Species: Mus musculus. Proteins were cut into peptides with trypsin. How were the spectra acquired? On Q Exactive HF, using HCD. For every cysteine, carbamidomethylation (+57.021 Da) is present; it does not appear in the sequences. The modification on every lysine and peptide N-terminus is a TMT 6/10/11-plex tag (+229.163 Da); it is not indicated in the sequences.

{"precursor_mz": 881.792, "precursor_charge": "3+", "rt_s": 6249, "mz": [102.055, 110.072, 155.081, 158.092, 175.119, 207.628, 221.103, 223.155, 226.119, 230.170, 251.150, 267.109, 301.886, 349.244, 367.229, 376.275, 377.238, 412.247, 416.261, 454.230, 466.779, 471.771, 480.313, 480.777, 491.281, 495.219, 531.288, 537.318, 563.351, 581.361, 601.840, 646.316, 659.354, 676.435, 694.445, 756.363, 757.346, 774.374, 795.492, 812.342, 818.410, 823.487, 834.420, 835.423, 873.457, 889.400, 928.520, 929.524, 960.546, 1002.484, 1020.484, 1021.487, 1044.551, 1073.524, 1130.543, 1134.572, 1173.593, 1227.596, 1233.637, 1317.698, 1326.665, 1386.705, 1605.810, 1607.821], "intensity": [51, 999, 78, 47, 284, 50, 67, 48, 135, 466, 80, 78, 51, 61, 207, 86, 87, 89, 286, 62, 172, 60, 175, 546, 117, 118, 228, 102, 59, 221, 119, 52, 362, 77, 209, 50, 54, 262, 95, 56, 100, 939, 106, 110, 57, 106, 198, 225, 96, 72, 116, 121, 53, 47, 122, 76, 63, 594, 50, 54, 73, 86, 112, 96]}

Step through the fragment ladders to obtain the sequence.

With a charge of 3+, the precursor at m/z 881.792 amounts to 2642.354 Da as a neutral molecule.

Starting from water plus a proton (19.018), the y series reads from the C-terminus:
y1 175.119: +156.101 = R
y3 416.261: +241.142 = perhaps L/I + Q (order unknown)
y4 531.288: +115.027 = D
y5 646.316: +115.028 = D
y6 774.374: +128.058 = Q
y7 889.400: +115.026 = D
y8 1002.484: +113.084 = L/I
y9 1073.524: +71.040 = A
y10 1130.543: +57.019 = G
y11 1227.596: +97.053 = P
y12 1326.665: +99.069 = V
From the last y ion up to MH+: 1316.70 = a gap, left open

From the N-terminus, the b series, with one proton (1.007) as its origin:
b1 367.229: +366.222 = H with the terminal +229.16
b2 480.313: +113.084 = L/I
b3 581.361: +101.048 = T
b4 694.445: +113.084 = L/I
b5 823.487: +129.042 = E
b6 960.546: +137.059 = H
b 1317.698: +357.152 = a gap, left open

That gives HLTLEH<357.152>VPGALDQDD<241.142>R; these steps do not settle the rest. L is written for L/I.

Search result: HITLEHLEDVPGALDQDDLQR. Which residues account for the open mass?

Gap 357.152 -> LED (357.154)
Gap 241.142 -> LQ (241.143)
The peptide's calculated mass is 2642.350 Da.

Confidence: firm, 99%
Identified fragments: {"y1": 175.119, "y3": 416.261, "y4": 531.288, "y5": 646.316, "y6": 774.374, "y7": 889.400, "y8": 1002.484, "y9": 1073.524, "y10": 1130.543, "y11": 1227.596, "y12": 1326.665, "b1": 367.229, "b2": 480.313, "b3": 581.361, "b4": 694.445, "b5": 823.487, "b5(2+)": 412.247, "b6": 960.546, "b6(2+)": 480.777, "b7(2+)": 537.318, "b8(2+)": 601.840, "b9": 1317.698, "b9(2+)": 659.354, "y1-NH3": 158.092, "y6-H2O": 756.363, "y6-NH3": 757.346, "b3-H2O": 563.351, "b4-H2O": 676.435, "b6-H2O(2+)": 471.771, "a5": 795.492, "internal-PG": 155.081, "internal-HL-CO": 223.155, "internal-PGA": 226.119, "internal-HL": 251.150, "internal-EH": 267.109, "internal-PGALD": 454.230, "internal-HLED": 495.219, "Imm-E": 102.055, "Imm-H": 110.072, "whole tag": 230.170}